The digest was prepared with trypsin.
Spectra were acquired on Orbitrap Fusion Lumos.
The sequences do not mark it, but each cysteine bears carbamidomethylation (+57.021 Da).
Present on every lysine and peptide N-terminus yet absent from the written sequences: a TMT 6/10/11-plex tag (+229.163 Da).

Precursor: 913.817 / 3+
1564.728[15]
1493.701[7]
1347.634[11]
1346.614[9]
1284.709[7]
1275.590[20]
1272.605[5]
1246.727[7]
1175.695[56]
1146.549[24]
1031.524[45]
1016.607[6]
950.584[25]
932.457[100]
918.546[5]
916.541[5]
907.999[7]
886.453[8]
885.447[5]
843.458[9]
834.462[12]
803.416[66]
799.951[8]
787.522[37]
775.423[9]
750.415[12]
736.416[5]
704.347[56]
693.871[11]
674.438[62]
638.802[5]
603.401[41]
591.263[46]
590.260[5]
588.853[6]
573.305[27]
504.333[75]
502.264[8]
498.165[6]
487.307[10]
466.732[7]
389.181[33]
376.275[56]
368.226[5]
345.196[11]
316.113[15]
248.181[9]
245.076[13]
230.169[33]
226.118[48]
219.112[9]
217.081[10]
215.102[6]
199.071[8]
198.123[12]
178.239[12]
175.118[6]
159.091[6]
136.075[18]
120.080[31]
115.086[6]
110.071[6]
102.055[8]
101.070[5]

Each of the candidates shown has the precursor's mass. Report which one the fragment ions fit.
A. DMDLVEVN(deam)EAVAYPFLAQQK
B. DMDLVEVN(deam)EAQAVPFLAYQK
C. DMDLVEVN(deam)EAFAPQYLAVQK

Result: C, DMDLVEVN(deam)EAFAPQYLAVQK.

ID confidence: 99%
Fragment annotation: 101.070 immonium Q, 102.055 immonium E, 120.080 immonium F, 136.075 immonium Y, 198.123 int. PQ-CO, 215.102 int. VN(deam), 217.081 int. N(deam)E-CO, 219.112 int. AF, 226.118 int. PQ, 230.169 whole tag, 245.076 int. N(deam)E, 316.113 int. N(deam)EA, 345.196 b1, 376.275 y1, 389.181 int. PQY, 487.307 y2-NH3, 502.264 int. PQYL, 504.333 y2, 573.305 int. PQYLA, 591.263 b3, 603.401 y3, 674.438 y4, 704.347 b4, 775.423 a5, 787.522 y5, 803.416 b5, 932.457 b6, 950.584 y6, 1031.524 b7, 1146.549 b8, 1175.695 y8, 1246.727 y9, 1275.590 b9, 1493.701 b11, 1564.728 b12